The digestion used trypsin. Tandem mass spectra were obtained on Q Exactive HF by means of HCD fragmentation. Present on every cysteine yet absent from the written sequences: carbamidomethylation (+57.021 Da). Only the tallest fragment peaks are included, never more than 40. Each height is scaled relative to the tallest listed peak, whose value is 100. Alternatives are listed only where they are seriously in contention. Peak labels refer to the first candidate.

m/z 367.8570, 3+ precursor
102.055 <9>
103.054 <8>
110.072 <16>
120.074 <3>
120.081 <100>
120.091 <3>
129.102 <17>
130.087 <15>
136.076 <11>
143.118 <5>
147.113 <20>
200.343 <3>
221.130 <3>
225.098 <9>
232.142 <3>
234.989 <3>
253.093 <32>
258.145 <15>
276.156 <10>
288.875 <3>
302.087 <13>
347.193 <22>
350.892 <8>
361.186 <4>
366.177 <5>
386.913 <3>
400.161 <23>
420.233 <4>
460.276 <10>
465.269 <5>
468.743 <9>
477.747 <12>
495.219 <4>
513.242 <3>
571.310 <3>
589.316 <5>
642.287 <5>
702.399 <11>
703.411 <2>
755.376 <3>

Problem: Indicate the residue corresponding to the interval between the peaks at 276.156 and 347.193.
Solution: Gap 71.037: alanine (A), residue mass 71.037.

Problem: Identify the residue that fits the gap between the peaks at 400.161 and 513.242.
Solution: Subtraction gives 113.081, which matches the residue mass of leucine or isoleucine (L/I) (113.084).

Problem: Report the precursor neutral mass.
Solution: Mass (neutral) 1100.549 Da, computed as (m/z − 1.00728) × 3.

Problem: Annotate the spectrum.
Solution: 102.055 = immonium E | 110.072 = immonium H | 120.081 = immonium F | 129.102 = y1-H2O+ | 130.087 = y1-NH3+ | 147.113 = y1+ | 225.098 = int DH-CO | 253.093 = int DH | 258.145 = y2-H2O+ | 276.156 = y2+ | 347.193 = y3+ | 366.177 = int DHI | 400.161 = b3+ | 420.233 = y7++ | 460.276 = y4+ | 468.743 = y8-H2O++ | 477.747 = y8++ | 495.219 = int DHIE | 513.242 = b4+ | 571.310 = y5-H2O+ | 589.316 = y5+ | 642.287 = b5+ | 702.399 = y6+ | 755.376 = b6+

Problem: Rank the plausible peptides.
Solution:
* FDHIELAEK, 99%

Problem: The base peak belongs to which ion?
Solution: It is immonium F at m/z 120.081: the immonium ion of phenylalanine.

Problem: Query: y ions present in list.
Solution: y1, y2, y3, y4, y5, y6, y7 and y8.